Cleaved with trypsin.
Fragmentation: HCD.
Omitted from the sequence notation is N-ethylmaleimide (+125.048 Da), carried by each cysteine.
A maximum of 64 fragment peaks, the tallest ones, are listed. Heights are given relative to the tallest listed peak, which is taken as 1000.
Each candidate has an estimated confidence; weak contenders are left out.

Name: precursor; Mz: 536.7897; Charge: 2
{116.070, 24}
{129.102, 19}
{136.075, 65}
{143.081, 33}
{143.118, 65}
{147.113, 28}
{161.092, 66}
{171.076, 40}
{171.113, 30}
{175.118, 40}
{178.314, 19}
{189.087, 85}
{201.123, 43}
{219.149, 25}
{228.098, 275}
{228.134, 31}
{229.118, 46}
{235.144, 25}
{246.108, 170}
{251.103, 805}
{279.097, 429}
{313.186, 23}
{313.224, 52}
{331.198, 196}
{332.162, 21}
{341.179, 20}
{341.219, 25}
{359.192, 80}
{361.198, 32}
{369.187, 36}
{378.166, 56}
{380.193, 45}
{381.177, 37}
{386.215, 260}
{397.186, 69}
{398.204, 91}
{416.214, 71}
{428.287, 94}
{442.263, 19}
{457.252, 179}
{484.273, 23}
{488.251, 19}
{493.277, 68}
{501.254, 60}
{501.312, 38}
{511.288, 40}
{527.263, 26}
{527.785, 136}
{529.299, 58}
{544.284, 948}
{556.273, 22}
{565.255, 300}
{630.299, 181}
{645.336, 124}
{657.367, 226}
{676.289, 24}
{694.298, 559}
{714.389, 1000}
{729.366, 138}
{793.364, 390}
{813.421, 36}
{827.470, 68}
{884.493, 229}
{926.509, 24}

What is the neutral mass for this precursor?
1071.565 Da. Working: subtract the proton mass 1.00728 from the m/z, then multiply by 2.

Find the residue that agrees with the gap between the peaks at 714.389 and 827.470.
For a gap of 113.081, the match is leucine or isoleucine (L/I), with residue mass 113.084.

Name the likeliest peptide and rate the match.
STGLGISAPGGR
ID confidence: 99%
Alternative assignments: none

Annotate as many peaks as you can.
143.118 (internal-GL-CO); 161.092 (a2); 171.076 (b2-H2O); 171.113 (internal-GL); 175.118 (y1); 189.087 (b2); 201.123 (internal-IS); 228.098 (b3-H2O); 228.134 (internal-GLG); 246.108 (b3); 331.198 (a4); 341.179 (b4-H2O); 341.219 (internal-GLGI); 359.192 (b4); 369.187 (y4-NH3); 386.215 (y4); 398.204 (b5-H2O); 416.214 (b5); 457.252 (y5); 484.273 (y11-H2O++); 493.277 (y11++); 511.288 (b6-H2O); 527.263 (y6-NH3); 527.785 (parent-H2O++); 529.299 (b6); 544.284 (y6); 657.367 (y7); 714.389 (y8); 827.470 (y9); 884.493 (y10)
Likely also present: DYVEGM[+15.9949]WR [z=2] - 279.097 (b2); 361.198 (y2); 378.166 (b3); 565.255 (y4); 694.298 (y5); 793.364 (y6)